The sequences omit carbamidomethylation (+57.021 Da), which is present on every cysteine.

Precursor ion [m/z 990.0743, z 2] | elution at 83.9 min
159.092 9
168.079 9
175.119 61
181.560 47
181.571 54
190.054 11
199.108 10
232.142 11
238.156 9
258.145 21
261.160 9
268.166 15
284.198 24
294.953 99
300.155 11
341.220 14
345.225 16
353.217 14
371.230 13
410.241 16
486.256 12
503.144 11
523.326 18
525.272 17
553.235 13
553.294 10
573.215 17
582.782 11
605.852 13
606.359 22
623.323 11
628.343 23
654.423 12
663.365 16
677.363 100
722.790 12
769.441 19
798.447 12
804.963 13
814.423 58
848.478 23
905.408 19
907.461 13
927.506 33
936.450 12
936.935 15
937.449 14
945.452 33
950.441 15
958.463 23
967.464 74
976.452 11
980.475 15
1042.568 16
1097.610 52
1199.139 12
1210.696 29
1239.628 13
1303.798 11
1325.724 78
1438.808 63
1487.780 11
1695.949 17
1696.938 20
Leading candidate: GLLSK(+42.01)IDIK(+42.01)LHPELYR (prob. 0.90)
PTMs: acetylation on K5 and acetylation on K9
Error: +4.5 ppm
Matched intensity: 45%
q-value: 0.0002
Source protein: Fimbrin (SAC6, P32599)
Position in protein: 258-273
What each peak is: 175.119 y1; 258.145 internal SK(+42.01); 284.198 b3; 353.217 b4-H2O; 371.230 b4; 486.256 internal SK(+42.01)ID; 523.326 b5-H2O; 605.852 y9²⁺; 654.423 b6; 663.365 y10²⁺; 677.363 y5; 769.441 b7; 804.963 y12²⁺; 814.423 y6; 848.478 y13²⁺; 927.506 y7; 1097.610 y8; 1210.696 y9; 1325.724 y10; 1438.808 y11; 1695.949 y13

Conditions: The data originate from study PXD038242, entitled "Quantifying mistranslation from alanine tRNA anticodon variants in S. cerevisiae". The material is from Saccharomyces cerevisiae. Sample details: material: cells; medium: medium lacking leucine and uracil. Enzymatic digestion was performed using trypsin. MS2 spectra: HCD, acquired on Orbitrap Eclipse.